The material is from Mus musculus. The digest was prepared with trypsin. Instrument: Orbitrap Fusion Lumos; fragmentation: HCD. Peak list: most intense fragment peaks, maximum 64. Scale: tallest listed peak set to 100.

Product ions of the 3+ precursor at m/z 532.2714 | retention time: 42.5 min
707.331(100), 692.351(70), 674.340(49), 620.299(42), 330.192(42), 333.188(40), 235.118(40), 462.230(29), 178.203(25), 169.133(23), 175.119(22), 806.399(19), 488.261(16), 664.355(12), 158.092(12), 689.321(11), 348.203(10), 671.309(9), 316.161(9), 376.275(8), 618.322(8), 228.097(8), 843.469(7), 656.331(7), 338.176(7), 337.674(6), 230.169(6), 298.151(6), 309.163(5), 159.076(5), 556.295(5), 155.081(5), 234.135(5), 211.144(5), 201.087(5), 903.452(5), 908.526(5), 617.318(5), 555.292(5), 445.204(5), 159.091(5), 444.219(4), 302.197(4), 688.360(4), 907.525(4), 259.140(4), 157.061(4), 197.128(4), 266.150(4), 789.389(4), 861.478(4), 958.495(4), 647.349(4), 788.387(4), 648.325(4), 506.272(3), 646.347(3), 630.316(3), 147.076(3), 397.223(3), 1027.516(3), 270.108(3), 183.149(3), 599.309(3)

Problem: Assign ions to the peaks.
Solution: [(175.119, "y1"), (333.188, "y3"), (462.230, "y4"), (620.299, "y6"), (707.331, "y7"), (806.399, "y8"), (903.452, "y9"), (235.118, "b2"), (348.203, "b3"), (692.351, "b6"), (158.092, "y1-NH3"), (259.140, "y2-NH3"), (316.161, "y3-NH3"), (444.219, "y4-H2O"), (445.204, "y4-NH3"), (689.321, "y7-H2O"), (788.387, "y8-H2O"), (330.192, "b3-H2O"), (617.318, "b5-H2O"), (309.163, "b5-H2O^2+"), (674.340, "b6-H2O"), (337.674, "b6-H2O^2+"), (664.355, "a6"), (155.081, "int(GP)"), (159.076, "int(TG)"), (169.133, "int(PV-CO)"), (183.149, "int(PL-CO)"), (197.128, "int(PV)"), (201.087, "int(AE)"), (211.144, "int(PL)"), (397.223, "int(PLW)"), (555.292, "int(PLWTG)"), (159.091, "imm W")]

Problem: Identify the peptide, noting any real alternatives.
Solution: HPLWTGPVSSAEGTR [very strong]